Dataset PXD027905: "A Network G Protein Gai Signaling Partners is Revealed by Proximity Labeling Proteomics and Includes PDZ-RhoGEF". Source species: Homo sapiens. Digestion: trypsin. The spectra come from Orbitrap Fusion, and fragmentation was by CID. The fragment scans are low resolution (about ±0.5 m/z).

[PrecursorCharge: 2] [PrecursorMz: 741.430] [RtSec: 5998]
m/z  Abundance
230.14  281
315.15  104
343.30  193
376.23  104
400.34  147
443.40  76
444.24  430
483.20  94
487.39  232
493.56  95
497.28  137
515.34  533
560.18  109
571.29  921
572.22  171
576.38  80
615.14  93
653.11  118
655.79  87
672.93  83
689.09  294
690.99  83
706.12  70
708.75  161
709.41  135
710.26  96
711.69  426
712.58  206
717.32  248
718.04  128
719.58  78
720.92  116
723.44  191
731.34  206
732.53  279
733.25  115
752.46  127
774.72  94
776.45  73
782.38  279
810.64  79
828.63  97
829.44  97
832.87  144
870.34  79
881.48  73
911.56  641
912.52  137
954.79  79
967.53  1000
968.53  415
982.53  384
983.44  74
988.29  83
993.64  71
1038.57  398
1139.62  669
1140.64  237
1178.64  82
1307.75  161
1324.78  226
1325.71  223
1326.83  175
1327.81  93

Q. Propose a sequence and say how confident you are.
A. [TMT6plex]-LTAPAVEAPVER [near certain]

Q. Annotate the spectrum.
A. 343.30 = b1 | 400.34 = y7^2 | 444.24 = b2 | 483.20 = y4-NH3 | 487.39 = a3 | 497.28 = b3-H2O | 515.34 = b3 | 571.29 = y5 | 572.22 = y5 iso1 | 732.53 = p-H2O^2 | 782.38 = y7-NH3 or b6 | 870.34 = y8 | 911.56 = b7 | 912.52 = b7 iso1 | 967.53 = y9 | 968.53 = y9 iso1 | 982.53 = b8 | 983.44 = b8 iso1 | 1038.57 = y10 | 1139.62 = y11 | 1140.64 = y11 iso1 | 1178.64 = b10 | 1307.75 = b11

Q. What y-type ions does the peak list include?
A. y5, y7, y8, y9, y10 and y11.

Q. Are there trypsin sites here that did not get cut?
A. No.